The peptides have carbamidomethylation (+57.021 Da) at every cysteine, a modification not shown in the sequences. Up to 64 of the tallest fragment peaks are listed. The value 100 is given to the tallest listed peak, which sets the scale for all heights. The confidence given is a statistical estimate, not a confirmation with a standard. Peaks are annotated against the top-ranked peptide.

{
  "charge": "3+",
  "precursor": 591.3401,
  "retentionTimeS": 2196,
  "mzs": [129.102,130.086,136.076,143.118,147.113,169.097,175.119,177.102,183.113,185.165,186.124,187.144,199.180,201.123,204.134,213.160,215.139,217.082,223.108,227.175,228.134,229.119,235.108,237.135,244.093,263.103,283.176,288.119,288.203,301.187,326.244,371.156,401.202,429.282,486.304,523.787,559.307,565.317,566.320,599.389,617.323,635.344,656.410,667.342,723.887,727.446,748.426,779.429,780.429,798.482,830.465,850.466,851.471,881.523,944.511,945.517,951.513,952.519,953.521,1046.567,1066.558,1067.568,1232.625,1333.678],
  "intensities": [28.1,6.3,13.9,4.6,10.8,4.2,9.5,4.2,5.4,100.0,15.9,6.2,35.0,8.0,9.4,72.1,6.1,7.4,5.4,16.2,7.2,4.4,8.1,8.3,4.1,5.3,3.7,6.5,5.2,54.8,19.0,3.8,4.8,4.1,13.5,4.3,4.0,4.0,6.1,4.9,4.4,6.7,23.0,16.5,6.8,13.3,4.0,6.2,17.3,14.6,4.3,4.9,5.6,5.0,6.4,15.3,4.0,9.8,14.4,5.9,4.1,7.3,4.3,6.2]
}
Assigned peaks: 147.113 (y1+ +K); 204.134 (y2+ +G); 301.187 (y3+ +P); 429.282 (y4+ +K); 486.304 (y5+ +G); 599.389 (y6+ +L); 656.410 (y7+ +G); 727.446 (y8+ +A); 798.482 (y9+ +A); 945.517 (y10+ +M[Oxidation]); 1046.567 (y11+ +T); 523.787 (y11++); 559.307 (y12++ +A); 1232.625 (y13+ +D); 1333.678 (y14+ +T); 667.342 (y14++); 723.887 (y15++ +I); 780.429 (y16++ +L); 213.160 (b2+ +LV); 326.244 (b3+ +L); 129.102 (y1-H2O+); 130.086 (y1-NH3+); 186.124 (y2-H2O+); 283.176 (y3-H2O+); 881.523 (y10-CH4SO+); 635.344 (y14-CH4SO++); 748.426 (y16-CH4SO++); 185.165 (a2+); 187.144 (int(IT-CO)); 199.180 (int(LI-CO)); 215.139 (int(IT)); 217.082 (int(TD)); 227.175 (int(LI)); 228.134 (int(GLG)); 288.119 (int(TDA)); 401.202 (int(ITDA))
Likeliest peptide: LVLITDATM[Oxidation]AAGLGKPGK, probability 99%
Formula: C78H138N20O24S; Theoretical neutral mass: 1770.9914 Da; Explained intensity: 77%; Bonds covered: 16 of 17; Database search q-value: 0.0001; Neutral mass: 1770.998 Da; Order taken from the database: L1-V2

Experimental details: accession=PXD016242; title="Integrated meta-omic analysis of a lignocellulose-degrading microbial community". Conditions of this sample: organism: SEM1b microbial consortium (Ruminiclostridium thermocellum, Coprothermobacter proteolyticus, Methanothermobacter thermautotrophicus and others); material: cells from culture; medium: spruce cellulose medium; time: 23 h. The sample was digested using trypsin. MS/MS on Q Exactive, fragmentation by HCD.